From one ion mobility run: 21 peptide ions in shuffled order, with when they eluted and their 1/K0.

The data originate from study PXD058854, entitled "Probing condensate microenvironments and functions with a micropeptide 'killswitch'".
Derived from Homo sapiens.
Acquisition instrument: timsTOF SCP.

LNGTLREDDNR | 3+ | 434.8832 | 12.5 min | 0.739
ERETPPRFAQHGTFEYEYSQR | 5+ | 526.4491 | 25.3 min | 0.851
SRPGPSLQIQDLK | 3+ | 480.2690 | 29.4 min | 0.747
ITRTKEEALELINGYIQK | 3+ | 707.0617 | 39.2 min | 0.929
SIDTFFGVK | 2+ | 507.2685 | 40.8 min | 0.816
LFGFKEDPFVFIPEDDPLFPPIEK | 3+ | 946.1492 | 62.8 min | 1.018
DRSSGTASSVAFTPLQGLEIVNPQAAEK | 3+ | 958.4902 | 51.7 min | 1.071
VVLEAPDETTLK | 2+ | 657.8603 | 31.3 min | 0.967
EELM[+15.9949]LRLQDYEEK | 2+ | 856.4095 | 34.1 min | 1.116
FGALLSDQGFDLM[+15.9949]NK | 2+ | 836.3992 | 44.1 min | 1.097
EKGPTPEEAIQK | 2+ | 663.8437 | 15.6 min | 0.931
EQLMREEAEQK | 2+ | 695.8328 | 13.8 min | 0.987
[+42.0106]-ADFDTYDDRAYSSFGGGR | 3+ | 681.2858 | 37.7 min | 0.932
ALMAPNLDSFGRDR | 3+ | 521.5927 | 36.6 min | 0.805
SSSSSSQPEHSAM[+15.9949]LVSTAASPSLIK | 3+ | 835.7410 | 31.8 min | 1.105
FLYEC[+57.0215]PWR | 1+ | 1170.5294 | 39.8 min | 1.429
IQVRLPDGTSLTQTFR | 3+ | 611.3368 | 42.6 min | 0.816
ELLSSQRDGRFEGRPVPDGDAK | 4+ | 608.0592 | 22.1 min | 0.929
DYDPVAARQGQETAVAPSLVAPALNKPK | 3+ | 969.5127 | 37.2 min | 1.230
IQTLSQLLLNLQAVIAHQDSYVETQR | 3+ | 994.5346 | 63.4 min | 1.080
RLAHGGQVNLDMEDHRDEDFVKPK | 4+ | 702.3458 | 23.8 min | 0.943